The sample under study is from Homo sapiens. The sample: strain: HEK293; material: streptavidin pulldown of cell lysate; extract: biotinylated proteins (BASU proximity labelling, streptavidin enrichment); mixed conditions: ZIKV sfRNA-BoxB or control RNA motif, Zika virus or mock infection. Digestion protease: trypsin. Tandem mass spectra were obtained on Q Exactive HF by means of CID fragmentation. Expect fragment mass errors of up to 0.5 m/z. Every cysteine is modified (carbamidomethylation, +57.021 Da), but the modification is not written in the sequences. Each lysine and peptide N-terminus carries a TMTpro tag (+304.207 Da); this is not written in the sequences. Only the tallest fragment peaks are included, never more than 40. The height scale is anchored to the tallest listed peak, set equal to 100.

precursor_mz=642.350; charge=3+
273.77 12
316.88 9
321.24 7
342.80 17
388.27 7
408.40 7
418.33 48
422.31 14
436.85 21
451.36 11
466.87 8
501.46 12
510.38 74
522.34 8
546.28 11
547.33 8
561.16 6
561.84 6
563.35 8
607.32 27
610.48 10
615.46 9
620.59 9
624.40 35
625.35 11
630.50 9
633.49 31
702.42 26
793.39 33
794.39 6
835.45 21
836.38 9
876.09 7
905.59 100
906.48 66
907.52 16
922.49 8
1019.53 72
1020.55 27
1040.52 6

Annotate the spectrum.
835.45 y_7; 922.49 y_8; 1019.53 y_9; 510.38 y_9²⁺; 633.49 b_3; 793.39 b_4; 876.09 b_13²⁺; 422.31 y_3-H2O; 501.46 y_9-H2O²⁺; 615.46 b_3-H2O; 273.77 b_2²⁺ or y_7-NH3³⁺; 418.33 b_1 or y_7²⁺; 546.28 b_2 or b_7²⁺; 794.39 b_4 isotope; 836.38 y_7 isotope; 1020.55 y_9 isotope

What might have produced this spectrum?
IQSCIPSPGQLQHR - near certain

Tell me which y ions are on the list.
y7, y8 and y9.

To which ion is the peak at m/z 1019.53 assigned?
The peak at m/z 1019.53 is y_9: the last 9 residues (PSPGQLQHR), charge 1+.

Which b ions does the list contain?
b3, b4 and b13.